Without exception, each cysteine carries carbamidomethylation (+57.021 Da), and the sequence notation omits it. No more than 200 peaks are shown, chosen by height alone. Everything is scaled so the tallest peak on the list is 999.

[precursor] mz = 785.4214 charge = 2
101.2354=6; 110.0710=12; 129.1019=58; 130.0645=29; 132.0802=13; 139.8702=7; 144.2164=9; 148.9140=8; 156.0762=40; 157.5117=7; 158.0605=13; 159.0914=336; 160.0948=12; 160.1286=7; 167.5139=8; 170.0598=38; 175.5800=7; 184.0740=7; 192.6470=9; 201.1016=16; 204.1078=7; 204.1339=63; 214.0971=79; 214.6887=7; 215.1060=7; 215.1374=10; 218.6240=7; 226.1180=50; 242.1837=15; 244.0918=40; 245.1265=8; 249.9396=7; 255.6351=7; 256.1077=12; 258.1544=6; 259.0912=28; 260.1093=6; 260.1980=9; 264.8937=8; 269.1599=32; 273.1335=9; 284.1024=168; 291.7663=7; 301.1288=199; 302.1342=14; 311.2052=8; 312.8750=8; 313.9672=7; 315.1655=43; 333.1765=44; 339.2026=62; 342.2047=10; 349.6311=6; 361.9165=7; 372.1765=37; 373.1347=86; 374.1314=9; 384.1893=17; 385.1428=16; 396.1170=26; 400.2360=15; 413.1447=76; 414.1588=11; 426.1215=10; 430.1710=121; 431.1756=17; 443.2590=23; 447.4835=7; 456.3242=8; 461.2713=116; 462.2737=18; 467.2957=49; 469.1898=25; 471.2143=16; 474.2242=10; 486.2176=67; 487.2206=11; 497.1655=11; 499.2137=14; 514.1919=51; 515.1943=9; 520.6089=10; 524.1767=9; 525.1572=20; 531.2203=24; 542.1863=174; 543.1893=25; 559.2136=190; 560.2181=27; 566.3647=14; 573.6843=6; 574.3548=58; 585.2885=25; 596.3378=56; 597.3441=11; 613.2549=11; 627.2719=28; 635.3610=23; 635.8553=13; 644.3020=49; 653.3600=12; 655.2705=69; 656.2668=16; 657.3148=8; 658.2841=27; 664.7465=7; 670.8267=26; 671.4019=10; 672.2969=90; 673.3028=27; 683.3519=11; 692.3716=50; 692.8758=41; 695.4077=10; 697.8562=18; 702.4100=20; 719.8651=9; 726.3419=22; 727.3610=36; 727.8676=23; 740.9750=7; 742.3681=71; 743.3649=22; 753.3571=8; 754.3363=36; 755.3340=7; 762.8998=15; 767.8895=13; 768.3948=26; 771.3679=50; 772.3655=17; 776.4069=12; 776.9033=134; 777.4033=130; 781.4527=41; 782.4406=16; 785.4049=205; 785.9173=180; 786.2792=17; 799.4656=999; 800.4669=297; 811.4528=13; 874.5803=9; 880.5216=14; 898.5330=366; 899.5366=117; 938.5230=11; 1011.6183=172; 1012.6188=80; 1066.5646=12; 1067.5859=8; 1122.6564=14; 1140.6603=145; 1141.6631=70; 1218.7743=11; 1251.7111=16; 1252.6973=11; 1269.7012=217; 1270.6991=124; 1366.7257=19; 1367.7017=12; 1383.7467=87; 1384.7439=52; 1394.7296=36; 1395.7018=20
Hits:
1. WNEEIVPQIKEGK	strong, 90%
Mods: none | Monoisotopic mass: 1568.8199 Da | Intensity explained: 77% | Cleavages seen: 11 of 12
Interpreted peaks:
204.1339 y2
333.1765 y3
461.2713 y4
574.3548 y5
702.4100 y6
799.4656 y7
400.2360 y7++
898.5330 y8
1011.6183 y9
1140.6603 y10
1269.7012 y11
635.3610 y11++
1383.7467 y12
692.3716 y12++
301.1288 b2
430.1710 b3
559.2136 b4
672.2969 b5
771.3679 b6
129.1019 y1-H2O
315.1655 y3-H2O
443.2590 y4-H2O
781.4527 y7-H2O
782.4406 y7-NH3
880.5216 y8-H2O
1122.6564 y10-H2O
1366.7257 y12-NH3
284.1024 b2-NH3
413.1447 b3-NH3
542.1863 b4-NH3
655.2705 b5-NH3
753.3571 b6-H2O
754.3363 b6-NH3
273.1335 a2
531.2203 a4
644.3020 a5
776.4069 precursor-H2O++
776.9033 precursor-NH3++
226.1180 PQ internal
242.1837 IK internal
244.0918 NE internal
259.0912 EE internal
339.2026 PQI internal
342.2047 EIV internal
372.1765 EEI internal
373.1347 NEE internal
467.2957 PQIK internal
486.2176 NEEI internal
596.3378 PQIKE internal
653.3600 PQIKEG internal
159.0914 immonium W
160.0948 immonium W isotope
302.1342 b2 isotope
431.1756 b3 isotope
462.2737 y4 isotope
487.2206 NEEI internal isotope
543.1893 b4-NH3 isotope
560.2181 b4 isotope
597.3441 PQIKE internal isotope
673.3028 b5 isotope
692.8758 y12++ isotope
755.3340 b6-NH3 isotope
772.3655 b6 isotope
777.4033 precursor-NH3++ isotope
800.4669 y7 isotope
899.5366 y8 isotope
1012.6188 y9 isotope
1141.6631 y10 isotope
1270.6991 y11 isotope
1384.7439 y12 isotope

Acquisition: Sample organism: Homo sapiens. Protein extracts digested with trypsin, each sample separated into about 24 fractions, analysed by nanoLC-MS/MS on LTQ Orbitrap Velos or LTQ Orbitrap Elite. Which fragmentation method? HCD.